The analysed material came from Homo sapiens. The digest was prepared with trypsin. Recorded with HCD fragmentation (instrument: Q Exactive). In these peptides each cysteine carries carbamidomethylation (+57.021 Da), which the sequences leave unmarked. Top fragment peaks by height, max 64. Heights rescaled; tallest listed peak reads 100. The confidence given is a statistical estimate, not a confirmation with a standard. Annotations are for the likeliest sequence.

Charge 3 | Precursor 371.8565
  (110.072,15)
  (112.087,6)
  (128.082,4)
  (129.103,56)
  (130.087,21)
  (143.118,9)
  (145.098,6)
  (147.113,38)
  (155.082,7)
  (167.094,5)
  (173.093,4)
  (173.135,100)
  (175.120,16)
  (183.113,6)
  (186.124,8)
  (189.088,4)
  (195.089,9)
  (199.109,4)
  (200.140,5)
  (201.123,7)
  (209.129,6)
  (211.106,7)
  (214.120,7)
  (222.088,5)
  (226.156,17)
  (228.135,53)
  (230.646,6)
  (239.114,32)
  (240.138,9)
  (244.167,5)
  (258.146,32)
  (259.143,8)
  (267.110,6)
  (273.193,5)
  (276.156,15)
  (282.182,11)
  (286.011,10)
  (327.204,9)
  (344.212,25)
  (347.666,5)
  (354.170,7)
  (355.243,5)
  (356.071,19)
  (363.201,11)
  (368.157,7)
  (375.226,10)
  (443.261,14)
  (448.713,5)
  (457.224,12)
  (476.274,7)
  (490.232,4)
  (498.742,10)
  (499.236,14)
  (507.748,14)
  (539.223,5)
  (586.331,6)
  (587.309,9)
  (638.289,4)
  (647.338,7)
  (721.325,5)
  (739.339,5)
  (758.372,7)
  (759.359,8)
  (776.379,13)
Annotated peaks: 147.113 [y1+]; 276.156 [y2+]; 375.226 [y3+]; 476.274 [y4+]; 647.338 [y6+]; 776.379 [y7+]; 457.224 [y8++]; 507.748 [y9++]; 201.123 [b2+]; 638.289 [b6+]; 739.339 [b7+]; 129.103 [y1-H2O+]; 130.087 [y1-NH3+]; 258.146 [y2-H2O+]; 758.372 [y7-H2O+]; 759.359 [y7-NH3+]; 448.713 [y8-NH3++]; 498.742 [y9-H2O++]; 499.236 [y9-NH3++]; 183.113 [b2-H2O+]; 721.325 [b7-H2O+]; 368.157 [internal THE]; 110.072 [H immonium]
Ranking:
#1 VTHEGNTVEK: 99%
PTMs: none
Cleavages seen: 8 of 9
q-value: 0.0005
Order not shown by the fragments: G5-N6